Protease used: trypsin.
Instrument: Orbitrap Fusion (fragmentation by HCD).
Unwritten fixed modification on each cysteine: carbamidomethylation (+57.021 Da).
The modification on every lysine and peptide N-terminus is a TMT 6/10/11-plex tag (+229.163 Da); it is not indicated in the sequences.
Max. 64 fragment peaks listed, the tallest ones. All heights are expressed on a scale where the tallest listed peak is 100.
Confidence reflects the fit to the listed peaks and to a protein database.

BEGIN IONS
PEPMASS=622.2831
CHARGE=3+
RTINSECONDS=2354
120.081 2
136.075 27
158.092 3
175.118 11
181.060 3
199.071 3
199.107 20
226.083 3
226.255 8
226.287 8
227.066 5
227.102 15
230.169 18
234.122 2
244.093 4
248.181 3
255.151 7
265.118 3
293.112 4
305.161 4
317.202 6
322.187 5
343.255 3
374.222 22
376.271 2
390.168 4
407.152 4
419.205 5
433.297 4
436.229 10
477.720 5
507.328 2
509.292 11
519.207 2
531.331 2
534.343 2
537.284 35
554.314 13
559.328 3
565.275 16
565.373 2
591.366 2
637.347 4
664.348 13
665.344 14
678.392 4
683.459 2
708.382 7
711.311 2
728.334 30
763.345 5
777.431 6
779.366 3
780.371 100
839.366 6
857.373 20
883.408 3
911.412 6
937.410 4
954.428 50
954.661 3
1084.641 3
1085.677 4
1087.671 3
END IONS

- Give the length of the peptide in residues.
  13 residues.

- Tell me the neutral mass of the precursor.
  1863.827 Da, calculated as (m/z − 1.00728) × 3.

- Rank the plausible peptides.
  SGYQDMPEYENFR, 99%

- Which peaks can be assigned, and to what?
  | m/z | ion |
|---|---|
| 120.08 | F immonium |
| 136.08 | Y immonium |
| 158.09 | y1-NH3 |
| 175.12 | y1 |
| 199.11 | PE-CO internal |
| 227.10 | PE internal |
| 230.17 | whole tag |
| 244.09 | QD internal |
| 265.12 | EY-CO internal |
| 293.11 | EY internal |
| 305.16 | y2-NH3 |
| 317.20 | b1 |
| 322.19 | y2 |
| 374.22 | b2 |
| 407.15 | YQD internal |
| 419.21 | y3-NH3 |
| 436.23 | y3 |
| 477.72 | y7++ |
| 509.29 | a3 |
| 519.21 | PEYE internal |
| 537.28 | b3 |
| 565.28 | y4 |
| 637.35 | a4 |
| 665.34 | b4 |
| 711.31 | y5-NH3 |
| 728.33 | y5 |
| 763.35 | b5-NH3 |
| 780.37 | b5 |
| 839.37 | y6-H2O |
| 857.37 | y6 |
| 911.41 | b6 |
| 937.41 | y7-NH3 |
| 954.43 | y7 |